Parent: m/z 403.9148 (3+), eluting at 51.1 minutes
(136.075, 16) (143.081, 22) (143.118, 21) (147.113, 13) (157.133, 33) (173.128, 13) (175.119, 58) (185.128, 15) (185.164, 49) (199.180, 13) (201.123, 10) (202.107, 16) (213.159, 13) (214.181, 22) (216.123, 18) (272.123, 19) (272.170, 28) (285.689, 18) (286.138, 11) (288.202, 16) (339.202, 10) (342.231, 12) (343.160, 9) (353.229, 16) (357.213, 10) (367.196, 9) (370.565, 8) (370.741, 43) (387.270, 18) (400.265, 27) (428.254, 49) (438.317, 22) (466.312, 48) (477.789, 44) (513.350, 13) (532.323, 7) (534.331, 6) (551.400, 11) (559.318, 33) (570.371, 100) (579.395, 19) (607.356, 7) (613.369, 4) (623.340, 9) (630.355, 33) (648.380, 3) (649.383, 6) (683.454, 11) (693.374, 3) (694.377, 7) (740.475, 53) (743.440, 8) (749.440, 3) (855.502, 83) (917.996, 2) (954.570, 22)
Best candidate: AAIVDGLGIKPR
Confidence: confident
Mods: none
Formula: C54H96N16O15
Calculated monoisotopic mass: 1208.7241 Da
Intensity explained: 62%
Measured neutral mass: 1208.723 Da
Order taken from the database: none
Identified fragments:
(136.075, 16) [unknown] (143.081, 22) [b2] (143.118, 21) [unknown] (147.113, 13) [unknown] (157.133, 33) [internal AI-CO] (173.128, 13) [unknown] (175.119, 58) [y1] (185.128, 15) [internal AI] (185.164, 49) [internal IV-CO] (199.180, 13) [unknown] (201.123, 10) [unknown] (202.107, 16) [unknown] (213.159, 13) [internal IV] (214.181, 22) [unknown] (216.123, 18) [unknown] (272.123, 19) [internal VDG] (272.170, 28) [y2] (285.689, 18) [y5^2] (286.138, 11) [internal DGL] (288.202, 16) [unknown] (339.202, 10) [unknown] (342.231, 12) [y6^2] (343.160, 9) [internal DGLG] (353.229, 16) [unknown] (357.213, 10) [unknown] (367.196, 9) [unknown] (370.565, 8) [unknown] (370.741, 43) [y7^2] (387.270, 18) [unknown] (400.265, 27) [y3] (428.254, 49) [y8^2] (438.317, 22) [unknown] (466.312, 48) [unknown] (477.789, 44) [y9^2] (513.350, 13) [y4] (532.323, 7) [unknown] (534.331, 6) [y10^2] (551.400, 11) [unknown] (559.318, 33) [unknown] (570.371, 100) [y5] (579.395, 19) [unknown] (607.356, 7) [unknown] (613.369, 4) [unknown] (623.340, 9) [unknown] (630.355, 33) [unknown] (648.380, 3) [unknown] (649.383, 6) [unknown] (683.454, 11) [y6] (693.374, 3) [unknown] (694.377, 7) [unknown] (740.475, 53) [y7] (743.440, 8) [unknown] (749.440, 3) [unknown] (855.502, 83) [y8] (917.996, 2) [unknown] (954.570, 22) [y9]

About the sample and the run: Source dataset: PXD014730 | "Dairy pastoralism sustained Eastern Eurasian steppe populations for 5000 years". Conditions of this sample: organism: Homo sapiens (ancient); material: dental calculus; extract: demineralized, SP3 protein extraction. Protease: trypsin. The measurements were made on Q Exactive.